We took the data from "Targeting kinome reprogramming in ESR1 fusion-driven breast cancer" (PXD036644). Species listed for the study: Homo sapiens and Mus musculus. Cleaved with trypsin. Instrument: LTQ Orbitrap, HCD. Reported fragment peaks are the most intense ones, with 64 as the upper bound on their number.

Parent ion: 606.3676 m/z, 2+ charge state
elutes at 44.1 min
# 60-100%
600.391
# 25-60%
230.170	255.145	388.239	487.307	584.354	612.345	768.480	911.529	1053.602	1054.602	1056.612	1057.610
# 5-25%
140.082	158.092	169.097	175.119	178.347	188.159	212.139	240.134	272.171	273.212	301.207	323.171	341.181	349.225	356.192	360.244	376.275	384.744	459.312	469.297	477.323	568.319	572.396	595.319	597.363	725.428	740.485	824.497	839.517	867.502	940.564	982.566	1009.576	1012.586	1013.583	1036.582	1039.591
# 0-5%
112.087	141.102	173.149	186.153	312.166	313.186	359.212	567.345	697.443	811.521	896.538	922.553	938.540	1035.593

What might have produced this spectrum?
  [TMT6plex]-ASVLPAATPR (confidence 0.99)

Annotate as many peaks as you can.
| m/z | ion |
|---|---|
| 112.09 | Imm-R-NH3 |
| 141.10 | int(PA-CO) |
| 158.09 | y(1)-NH3 |
| 169.10 | int(PA) |
| 175.12 | y(1) |
| 230.17 | intact tag |
| 240.13 | int(PAA) |
| 255.15 | y(2)-NH3 |
| 272.17 | y(2) |
| 273.21 | a(1) |
| 301.21 | b(1) |
| 341.18 | int(PAAT) |
| 356.19 | y(3)-NH3 |
| 360.24 | a(2) |
| 388.24 | b(2) |
| 459.31 | a(3) |
| 469.30 | b(3)-H2O |
| 487.31 | b(3) |
| 572.40 | a(4) |
| 595.32 | y(6)-NH3 |
| 597.36 | parent-H2O++ |
| 600.39 | b(4) |
| 612.35 | y(6) |
| 697.44 | b(5) |
| 725.43 | y(7) |
| 740.49 | a(6) |
| 768.48 | b(6) |
| 811.52 | a(7) |
| 824.50 | y(8) |
| 839.52 | b(7) |
| 911.53 | y(9) |
| 922.55 | b(8)-H2O |
| 940.56 | b(8) |

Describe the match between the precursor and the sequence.
Since the calculated m/z is 606.3691, the error works out to -2.5 ppm.

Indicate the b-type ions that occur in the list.
b1, b2, b3, b4, b5, b6, b7 and b8.